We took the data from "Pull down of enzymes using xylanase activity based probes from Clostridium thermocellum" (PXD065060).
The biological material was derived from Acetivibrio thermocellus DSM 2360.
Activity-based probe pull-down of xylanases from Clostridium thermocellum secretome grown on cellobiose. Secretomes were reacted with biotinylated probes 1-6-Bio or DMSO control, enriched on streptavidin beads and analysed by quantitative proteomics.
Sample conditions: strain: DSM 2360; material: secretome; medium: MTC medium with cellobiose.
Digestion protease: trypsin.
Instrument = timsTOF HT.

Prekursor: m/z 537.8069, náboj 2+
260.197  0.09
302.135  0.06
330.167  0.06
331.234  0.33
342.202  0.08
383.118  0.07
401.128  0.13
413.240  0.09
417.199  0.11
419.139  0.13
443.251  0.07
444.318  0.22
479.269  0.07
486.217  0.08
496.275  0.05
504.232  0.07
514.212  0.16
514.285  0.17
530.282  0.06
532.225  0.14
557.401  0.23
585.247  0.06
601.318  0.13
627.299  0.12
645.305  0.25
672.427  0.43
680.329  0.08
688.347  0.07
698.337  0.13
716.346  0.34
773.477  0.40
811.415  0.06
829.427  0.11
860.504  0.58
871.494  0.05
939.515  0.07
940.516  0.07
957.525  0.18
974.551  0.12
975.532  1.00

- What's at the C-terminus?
  Lysine, symbol K.

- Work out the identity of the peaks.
  260.197 = y(2) +LK | 444.318 = y(4) +AL | 557.401 = y(5) +L | 672.427 = y(6) +D | 773.477 = y(7) +T | 860.504 = y(8) +S | 975.532 = y(9) +D | 302.135 = b(3) +VDS | 957.525 = y(9)-H2O | 479.269 = y(9)-H2O²⁺ | 330.167 = TDL internal | 413.240 = DLAL internal | 417.199 = STDL internal | 419.139 = DSTD internal

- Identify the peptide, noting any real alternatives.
  VDSTDLALLK 99%

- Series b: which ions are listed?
  b3.

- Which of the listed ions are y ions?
  y2, y4, y5, y6, y7, y8 and y9.

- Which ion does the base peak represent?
  That peak, m/z 975.532, is y(9): the last 9 residues (DSTDLALLK), charge 1+.